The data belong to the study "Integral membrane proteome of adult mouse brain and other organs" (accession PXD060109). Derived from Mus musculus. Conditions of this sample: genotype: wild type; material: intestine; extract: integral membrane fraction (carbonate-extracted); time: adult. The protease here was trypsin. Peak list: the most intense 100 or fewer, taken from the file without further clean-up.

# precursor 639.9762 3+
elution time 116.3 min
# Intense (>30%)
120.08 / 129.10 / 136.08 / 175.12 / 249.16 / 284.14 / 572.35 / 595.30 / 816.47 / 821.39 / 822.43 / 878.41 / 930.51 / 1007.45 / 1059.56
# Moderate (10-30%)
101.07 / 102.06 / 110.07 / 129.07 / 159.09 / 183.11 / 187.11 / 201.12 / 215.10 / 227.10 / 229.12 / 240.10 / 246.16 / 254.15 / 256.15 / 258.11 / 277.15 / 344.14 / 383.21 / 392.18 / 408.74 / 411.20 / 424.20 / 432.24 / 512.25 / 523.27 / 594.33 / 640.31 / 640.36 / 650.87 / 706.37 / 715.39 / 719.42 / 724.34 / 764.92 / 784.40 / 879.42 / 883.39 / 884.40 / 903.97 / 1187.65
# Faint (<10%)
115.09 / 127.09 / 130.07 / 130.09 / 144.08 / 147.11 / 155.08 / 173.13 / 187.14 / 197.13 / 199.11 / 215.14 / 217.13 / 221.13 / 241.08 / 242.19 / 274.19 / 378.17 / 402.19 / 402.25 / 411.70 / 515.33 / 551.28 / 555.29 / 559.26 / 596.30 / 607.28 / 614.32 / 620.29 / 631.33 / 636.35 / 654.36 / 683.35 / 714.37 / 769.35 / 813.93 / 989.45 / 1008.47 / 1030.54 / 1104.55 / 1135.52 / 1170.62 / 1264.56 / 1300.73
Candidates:
* LSAPWVEQEGPEYWAR 99%
Mods: none
Calculated mass: 1916.9057 Da
Error: +0.6 ppm
Explained intensity: 40%
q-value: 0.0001
Precursor neutral mass: 1916.907 Da
Residues the ladder does not order: L1-S2, A3-W5
Ions assigned:
imm(Y): 136.08
y7+: 878.41
y6+: 821.39
y4+: 595.30
y1+: 175.12
y8+: 1007.45
imm(E): 102.06
y3+: 432.24
y5+: 724.34
y6++: 411.20
PWV internal: 383.21
b2-H2O+: 183.11
y7+ isotope: 879.42
b3-H2O+: 254.15
imm(W): 159.09
b2+: 201.12
y2+: 246.16
PWVEQ internal: 640.31
imm(Q): 101.07
PWVE internal: 512.25
y10+: 1264.56
y9+: 1135.52
a2+: 173.13
y9-H2O++: 559.26
b6+: 654.36
y4+ isotope: 596.30
b5+: 555.29
b6-H2O+: 636.35
y6-H2O++: 402.19
y8-H2O+: 989.45
PWVEQE internal: 769.35
y6++ isotope: 411.70
Likely interfering peptide: LYDVEIKENPFGIQVR, 3+, precursor 640.68. Ions: y2+ 274.19, b2+ 277.15, b3+ 392.18, y3+ 402.25, y4+ 515.33, y5+ 572.35, b5+ 620.29, y6+ 719.42, y7+ 816.47, y8+ 930.51, y9+ 1059.56, b9+ 1104.55, y10+ 1187.65, y11+ 1300.73